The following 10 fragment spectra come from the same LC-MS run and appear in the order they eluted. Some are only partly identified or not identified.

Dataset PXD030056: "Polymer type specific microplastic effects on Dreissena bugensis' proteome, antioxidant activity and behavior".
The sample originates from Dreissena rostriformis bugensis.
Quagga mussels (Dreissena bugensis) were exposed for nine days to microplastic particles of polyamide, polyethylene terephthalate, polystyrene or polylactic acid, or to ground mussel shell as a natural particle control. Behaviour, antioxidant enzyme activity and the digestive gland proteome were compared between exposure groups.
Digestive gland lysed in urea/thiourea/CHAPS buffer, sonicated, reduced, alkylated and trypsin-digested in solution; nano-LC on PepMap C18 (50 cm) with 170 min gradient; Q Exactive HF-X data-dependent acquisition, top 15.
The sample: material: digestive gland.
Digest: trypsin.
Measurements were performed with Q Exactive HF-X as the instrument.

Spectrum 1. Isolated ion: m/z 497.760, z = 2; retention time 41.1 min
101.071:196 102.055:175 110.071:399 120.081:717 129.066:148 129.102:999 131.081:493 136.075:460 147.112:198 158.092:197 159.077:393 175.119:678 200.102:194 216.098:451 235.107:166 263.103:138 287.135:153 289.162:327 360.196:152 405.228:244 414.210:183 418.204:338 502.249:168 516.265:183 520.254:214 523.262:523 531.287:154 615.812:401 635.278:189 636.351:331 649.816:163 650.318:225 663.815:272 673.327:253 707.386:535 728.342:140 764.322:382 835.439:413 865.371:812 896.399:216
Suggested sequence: SAGAAIYANR selected as M+1 99%
Intensity explained: 41% | Protein match: Nucleotidyl transferase domain-containing protein (DPMN_186542, A0A9D4DNV7) | Order taken from the database: S1-A2
What each peak is:
y1: 175.119
y6: 707.386
y4: 523.262
a2: 131.081
immonium Y: 136.075
b3: 216.098
y8: 835.439
b2: 159.077
y5: 636.351
y2: 289.162
y1-NH3: 158.092
internal AGA: 200.102
b4: 287.135
y3: 360.196

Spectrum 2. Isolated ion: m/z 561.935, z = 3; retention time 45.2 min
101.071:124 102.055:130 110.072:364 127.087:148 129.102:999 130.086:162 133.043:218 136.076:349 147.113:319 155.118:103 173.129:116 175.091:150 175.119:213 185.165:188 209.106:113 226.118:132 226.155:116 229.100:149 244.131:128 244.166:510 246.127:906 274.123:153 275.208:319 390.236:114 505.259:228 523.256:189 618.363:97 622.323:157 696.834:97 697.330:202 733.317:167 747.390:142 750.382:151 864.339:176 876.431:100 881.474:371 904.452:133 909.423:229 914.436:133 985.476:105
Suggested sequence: none found

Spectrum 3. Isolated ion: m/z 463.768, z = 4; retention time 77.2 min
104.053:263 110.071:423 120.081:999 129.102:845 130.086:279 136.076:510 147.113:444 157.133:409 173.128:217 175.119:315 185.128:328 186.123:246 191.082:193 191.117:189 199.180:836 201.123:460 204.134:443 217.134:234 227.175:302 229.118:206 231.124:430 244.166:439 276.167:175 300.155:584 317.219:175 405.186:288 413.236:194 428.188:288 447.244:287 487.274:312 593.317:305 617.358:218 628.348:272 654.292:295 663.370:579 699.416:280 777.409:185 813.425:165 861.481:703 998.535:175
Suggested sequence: ILADIAAGKHPFAQTLGK selected as M+1 99%
Intensity explained: 63% | Order taken from the database: A3-D4, A6-K9, P11-F12, A13-T15
What each peak is:
immonium F: 120.081
y1-H2O: 129.102
a2: 199.180
y8: 861.481
internal LAD: 300.155
y13 2+: 663.370
y4-NH3 2+: 201.123
y1: 147.113
y2: 204.134
immonium H: 110.071
internal LA-CO: 157.133
internal LA: 185.128
b10-NH3 2+: 487.274
b2: 227.175
y1-NH3: 130.086
y2-H2O: 186.123
y6: 617.358
internal DI: 229.118
b4: 413.236
y9: 998.535
y3: 317.219

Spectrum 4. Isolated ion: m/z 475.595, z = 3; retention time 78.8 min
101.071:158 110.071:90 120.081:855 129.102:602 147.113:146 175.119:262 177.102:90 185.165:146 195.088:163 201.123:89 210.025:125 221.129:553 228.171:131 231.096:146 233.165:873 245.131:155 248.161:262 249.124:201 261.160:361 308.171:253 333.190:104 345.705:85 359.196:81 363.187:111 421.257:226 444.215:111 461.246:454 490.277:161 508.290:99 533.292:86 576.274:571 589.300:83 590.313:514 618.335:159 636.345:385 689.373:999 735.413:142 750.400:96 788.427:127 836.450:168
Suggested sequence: HGILSQVLDQSAR selected as M+1 99%
Intensity explained: 33% | Protein match: Programmed cell death protein 5 (DPMN_173088, A0A9D4E3J4) | Order taken from the database: H1-G2, S11-A12
What each peak is:
y5: 576.274
y4: 461.246
b6: 636.345
y1: 175.119
b3: 308.171
b4: 421.257
b2: 195.088
b5-H2O: 490.277
b6-H2O: 618.335
immonium Q: 101.071
b7: 735.413
y7: 788.427
y4-NH3: 444.215
y3: 333.190
b5: 508.290
immonium H: 110.071

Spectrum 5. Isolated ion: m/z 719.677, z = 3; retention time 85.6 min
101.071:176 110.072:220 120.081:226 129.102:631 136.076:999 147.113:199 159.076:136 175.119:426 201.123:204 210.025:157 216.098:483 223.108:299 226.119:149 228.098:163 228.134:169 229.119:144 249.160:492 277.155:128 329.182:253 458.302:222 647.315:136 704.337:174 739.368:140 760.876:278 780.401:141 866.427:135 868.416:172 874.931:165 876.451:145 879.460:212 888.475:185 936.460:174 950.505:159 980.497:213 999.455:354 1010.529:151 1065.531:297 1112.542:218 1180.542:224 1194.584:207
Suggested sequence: GTSYEVLNLS(+27.99)EGHEYKFR 85%
Intensity explained: 46% | Protein match: non-specific serine/threonine protein kinase (DPMN_000993, A0A9D4MKL8) | Order taken from the database: G1-T2, S3-Y4, E5-V6, H13-F17
What each peak is:
immonium Y: 136.076
y1: 175.119
y8: 1065.531
y12 2+: 760.876
immonium F: 120.081
y9: 1180.542
immonium H: 110.072
y6: 879.460
internal EV-CO: 201.123
y7: 936.460
y11 2+: 704.337
internal LN: 228.134
y14 2+: 874.931
b3-H2O: 228.098
internal EV: 229.119
b2: 159.076
y10 2+: 647.315
y14-NH3 2+: 866.427

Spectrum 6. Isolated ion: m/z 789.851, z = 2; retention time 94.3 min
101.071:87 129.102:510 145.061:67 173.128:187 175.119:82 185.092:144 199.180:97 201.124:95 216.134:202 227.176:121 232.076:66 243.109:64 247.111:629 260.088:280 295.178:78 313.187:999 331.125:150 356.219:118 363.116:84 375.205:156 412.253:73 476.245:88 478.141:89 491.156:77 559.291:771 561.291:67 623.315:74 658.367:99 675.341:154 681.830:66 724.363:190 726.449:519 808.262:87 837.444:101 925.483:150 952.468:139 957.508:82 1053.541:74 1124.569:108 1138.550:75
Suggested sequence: SGDAC(+57.02)MADLVPSKPM 99%
Intensity explained: 50% | Protein match: Elongation factor 1-alpha (DPMN_070061, A0A9D3Z4Q3) | Order taken from the database: S1-G2, A7-D8, L9-V10, P11-S12, P14-M15
What each peak is:
internal PSK: 313.187
y5: 559.291
y2: 247.111
b3: 260.088
y3: 375.205
b4: 331.125
internal DAC(+57.02)M: 478.141
b8: 808.262
internal AC(+57.02)M: 363.116
y9: 957.508
internal PSK-H2O: 295.178
b5: 491.156
internal VPSK: 412.253
b2: 145.061

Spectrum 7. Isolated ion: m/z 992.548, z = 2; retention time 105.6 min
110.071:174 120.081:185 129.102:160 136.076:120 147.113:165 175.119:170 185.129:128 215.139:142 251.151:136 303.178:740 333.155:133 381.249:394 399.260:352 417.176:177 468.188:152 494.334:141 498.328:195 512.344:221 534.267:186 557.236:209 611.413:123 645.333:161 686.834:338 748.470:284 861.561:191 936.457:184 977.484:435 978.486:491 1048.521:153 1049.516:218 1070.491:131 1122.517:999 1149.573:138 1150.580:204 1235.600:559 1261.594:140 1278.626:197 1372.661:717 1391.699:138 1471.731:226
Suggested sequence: LAITLVHLGEYQGAVDGAR selected as M+1 90%
Intensity explained: 63% | Protein match: Clathrin heavy chain (DPMN_010657, A0A9D4N2J7) | Order taken from the database: L1-A2, I3-T4, G9-E10, Y11-Q12, G13-D16, G17-A18
What each peak is:
y11: 1122.517
y3: 303.178
y13: 1372.661
y12: 1235.600
b4-H2O: 381.249
b4: 399.260
y13 2+: 686.834
b7: 748.470
y14: 1471.731
b5: 512.344
b8: 861.561
y9: 936.457
immonium H: 110.071
y1: 175.119
y7: 645.333
internal IT: 215.139
b5-H2O: 494.334
internal HL: 251.151
b2: 185.129
b6: 611.413
immonium Y: 136.076

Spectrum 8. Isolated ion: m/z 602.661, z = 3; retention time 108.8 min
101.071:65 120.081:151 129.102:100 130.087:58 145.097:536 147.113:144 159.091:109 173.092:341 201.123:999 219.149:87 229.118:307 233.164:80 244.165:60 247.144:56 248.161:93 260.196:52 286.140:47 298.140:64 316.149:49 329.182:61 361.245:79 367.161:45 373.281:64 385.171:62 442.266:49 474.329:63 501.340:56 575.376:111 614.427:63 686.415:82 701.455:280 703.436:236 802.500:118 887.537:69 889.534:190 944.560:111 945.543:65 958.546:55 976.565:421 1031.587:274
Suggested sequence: VFAVDLSDTGISKDLPK selected as M+1 75% or VTDM(+15.99)DEGVQIKVTILK selected as M+1 10%
The evidence is split between these peptides.
What each peak is, taking the likeliest candidate:
immonium F: 120.081
y1: 147.113
y1-H2O: 129.102
a2: 219.149
y2: 244.165
y1-NH3: 130.087
b2: 247.144
y9: 958.546

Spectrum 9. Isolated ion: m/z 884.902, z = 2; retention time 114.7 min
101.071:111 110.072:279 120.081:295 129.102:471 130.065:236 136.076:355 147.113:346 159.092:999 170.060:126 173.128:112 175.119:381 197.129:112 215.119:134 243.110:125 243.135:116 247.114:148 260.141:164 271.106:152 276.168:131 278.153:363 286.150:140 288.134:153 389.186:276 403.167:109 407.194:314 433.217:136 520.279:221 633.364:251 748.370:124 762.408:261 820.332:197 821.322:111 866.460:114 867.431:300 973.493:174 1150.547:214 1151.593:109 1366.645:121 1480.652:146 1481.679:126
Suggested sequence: WTDNTDC(+57.02)IELIEMK selected as M+1 99%
Intensity explained: 50% | Protein match: Unconventional myosin-VI (DPMN_128365, A0A9D4JXB7) | Order taken from the database: W1-T2, D3-T5, D6-I8
What each peak is:
immonium W: 159.092
y1-H2O: 129.102
y2: 278.153
y1: 147.113
y3: 407.194
y3-H2O: 389.186
y6: 762.408
y5: 633.364
y4: 520.279
y9: 1150.547
a2: 260.141
b2: 288.134
y12: 1480.652
internal IE: 243.135
internal C(+57.02)IE: 403.167

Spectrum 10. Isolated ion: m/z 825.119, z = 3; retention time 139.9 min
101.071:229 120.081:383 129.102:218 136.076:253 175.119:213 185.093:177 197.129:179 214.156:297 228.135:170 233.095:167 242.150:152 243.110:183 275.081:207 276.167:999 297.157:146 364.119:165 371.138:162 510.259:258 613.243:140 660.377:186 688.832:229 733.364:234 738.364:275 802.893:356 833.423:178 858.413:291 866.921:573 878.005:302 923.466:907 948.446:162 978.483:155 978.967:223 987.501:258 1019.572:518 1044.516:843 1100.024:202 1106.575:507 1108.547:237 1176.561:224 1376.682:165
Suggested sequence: QISEM(+15.99)LPGILNQLGAESLSSLKK selected as M+1 60%
What each peak is:
y10: 1019.572
y17 2+: 878.005
a2: 214.156
a1: 101.071
y1-H2O: 129.102
b2: 242.150